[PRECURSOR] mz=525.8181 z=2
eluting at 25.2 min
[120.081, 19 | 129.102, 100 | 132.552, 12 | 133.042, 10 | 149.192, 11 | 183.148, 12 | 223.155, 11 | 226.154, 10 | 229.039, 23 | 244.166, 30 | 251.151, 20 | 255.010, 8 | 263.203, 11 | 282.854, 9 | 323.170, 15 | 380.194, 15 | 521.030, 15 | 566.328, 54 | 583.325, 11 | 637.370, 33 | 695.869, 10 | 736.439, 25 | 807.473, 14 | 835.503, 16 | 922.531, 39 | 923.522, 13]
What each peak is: 129.102 y1-H2O, 226.154 y2-H2O, 244.166 y2, 323.170 internal-APPG, 566.328 y6, 637.370 y7, 736.439 b8, 807.473 b9, 835.503 y9, 922.531 y10
Sequence: KSVVAPPGAPK
Probability: 99%
Chemical formula: C48H83N13O13
Theoretical neutral mass: 1049.6233 Da
Explained intensity: 61%
Protein's organism: Homo sapiens
Measured neutral mass: 1049.622 Da
Residues the ladder does not order: P6-G8, P10-K11

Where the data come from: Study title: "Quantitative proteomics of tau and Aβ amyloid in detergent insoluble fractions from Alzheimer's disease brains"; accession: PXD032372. The material is from Homo sapiens. Experimental condition: material: frontal cortex; clinical group: Alzheimer's disease. The digest was prepared with Lys-N. The spectra come from Orbitrap Eclipse, and fragmentation was by HCD.